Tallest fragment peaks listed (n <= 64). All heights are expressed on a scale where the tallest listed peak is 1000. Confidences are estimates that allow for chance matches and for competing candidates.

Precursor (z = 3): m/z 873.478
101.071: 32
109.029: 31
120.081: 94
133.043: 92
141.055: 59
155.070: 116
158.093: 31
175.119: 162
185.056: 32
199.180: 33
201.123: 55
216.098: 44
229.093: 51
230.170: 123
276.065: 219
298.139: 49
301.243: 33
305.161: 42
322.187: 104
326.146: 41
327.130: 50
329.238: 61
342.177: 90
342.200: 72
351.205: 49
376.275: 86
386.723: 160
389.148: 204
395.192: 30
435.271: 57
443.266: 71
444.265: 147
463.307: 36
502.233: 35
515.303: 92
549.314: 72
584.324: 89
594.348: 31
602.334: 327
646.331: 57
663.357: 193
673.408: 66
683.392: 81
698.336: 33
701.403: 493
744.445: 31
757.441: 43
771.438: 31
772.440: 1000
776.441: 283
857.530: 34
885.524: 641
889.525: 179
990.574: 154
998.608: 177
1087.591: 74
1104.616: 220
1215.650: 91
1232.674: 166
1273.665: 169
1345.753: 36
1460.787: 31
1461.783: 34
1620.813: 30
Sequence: [TMT6plex]-VDASVALLC[Carbamidomethyl]DIQNTIINNLFR
Match probability: 0.99
Modified residues: a TMT 6/10/11-plex tag on the N-terminus and carbamidomethylation on C9
Calculated monoisotopic mass: 2617.4101 Da
Matched intensity: 85%
Bond coverage: 20 of 20
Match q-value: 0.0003
Source protein: Short/branched chain specific acyl-CoA dehydrogenase, mitochondrial (Acadsb, Q9DBL1)
Residues: 131-151
Protein's organism: Mus musculus
Precursor neutral mass: 2617.412 Da
Labelled peaks: b6 at 772.44, b7 at 885.52, b5 at 701.40, b4 at 602.33, y6 at 776.44, y9 at 1104.62, int(C[Carbamidomethyl]D) at 276.07, int(LC[Carbamidomethyl]D) at 389.15, y5 at 663.36, y7 at 889.53, b8 at 998.61, b10 at 1273.67, y10 at 1232.67, y1 at 175.12, y8 at 990.57, b2 at 444.27, cleaved tag at 230.17, y2 at 322.19, imm. F at 120.08, imm. C(cam) at 133.04, b3 at 515.30, y10-NH3 at 1215.65, int(INN) at 342.18, b4-H2O at 584.32, b5-H2O at 683.39, y9-NH3 at 1087.59, y4 at 549.31, a5 at 673.41, b1 at 329.24, y3 at 435.27, y5-NH3 at 646.33, int(NN) at 229.09, int(NT) at 216.10, y2-NH3 at 305.16, y11 at 1345.75, int(LLC[Carbamidomethyl]D) at 502.23, a7 at 857.53, y12 isotope at 1461.78, a1 at 301.24, imm. Q at 101.07, y1-NH3 at 158.09, y12 at 1460.79, a6 at 744.45, y13 at 1620.81

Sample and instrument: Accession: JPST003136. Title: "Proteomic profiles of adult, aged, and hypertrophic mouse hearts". The origin of the sample is Mus musculus. Sample details: strain: C57BL/6J; material: heart left ventricle. Enzyme used for proteolysis: trypsin. Spectra were acquired by HCD fragmentation; the instrument was Q Exactive.